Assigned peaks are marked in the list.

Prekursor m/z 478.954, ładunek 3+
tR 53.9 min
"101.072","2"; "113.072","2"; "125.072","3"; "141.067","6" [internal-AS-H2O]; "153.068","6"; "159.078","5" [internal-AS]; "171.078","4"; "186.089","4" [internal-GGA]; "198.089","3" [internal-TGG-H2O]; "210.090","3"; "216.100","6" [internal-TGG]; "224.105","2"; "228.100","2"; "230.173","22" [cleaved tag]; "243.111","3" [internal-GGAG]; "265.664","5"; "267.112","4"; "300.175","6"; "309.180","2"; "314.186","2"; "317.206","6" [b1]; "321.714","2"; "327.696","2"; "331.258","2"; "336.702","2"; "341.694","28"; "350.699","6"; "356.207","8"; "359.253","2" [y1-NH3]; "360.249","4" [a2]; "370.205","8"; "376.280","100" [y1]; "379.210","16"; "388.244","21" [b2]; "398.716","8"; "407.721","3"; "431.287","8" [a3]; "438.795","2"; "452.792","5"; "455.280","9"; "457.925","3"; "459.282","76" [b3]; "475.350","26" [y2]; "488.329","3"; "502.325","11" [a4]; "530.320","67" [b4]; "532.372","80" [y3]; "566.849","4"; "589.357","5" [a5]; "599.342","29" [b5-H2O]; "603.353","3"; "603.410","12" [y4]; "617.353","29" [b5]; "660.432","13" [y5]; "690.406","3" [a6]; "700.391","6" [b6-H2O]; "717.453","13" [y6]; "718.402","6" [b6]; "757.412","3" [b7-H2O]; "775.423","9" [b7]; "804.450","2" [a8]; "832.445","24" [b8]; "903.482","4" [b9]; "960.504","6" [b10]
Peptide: [+229.1629]-SAAASTGGAGVK[+229.1629] (confidence 99%)
Bonds covered: 11 of 11 | Protein match: Dinitrogenase iron-molybdenum cofactor biosynthesis protein (Dhaf_1982, B8FRA7) | Protein's organism: Desulfitobacterium hafniense | Cleavage: one end was not made by the enzyme | Residues the ladder does not order: none

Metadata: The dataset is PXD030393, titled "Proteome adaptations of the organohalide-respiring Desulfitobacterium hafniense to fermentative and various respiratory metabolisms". Sample from Desulfitobacterium hafniense DCB-2. Recorded for this sample: strain: DCB-2; material: cells; extract: OFF-Gel peptide fraction; fraction: 12. Protease for the digest: trypsin. Fragmentation: HCD; instrument: Orbitrap Fusion Lumos.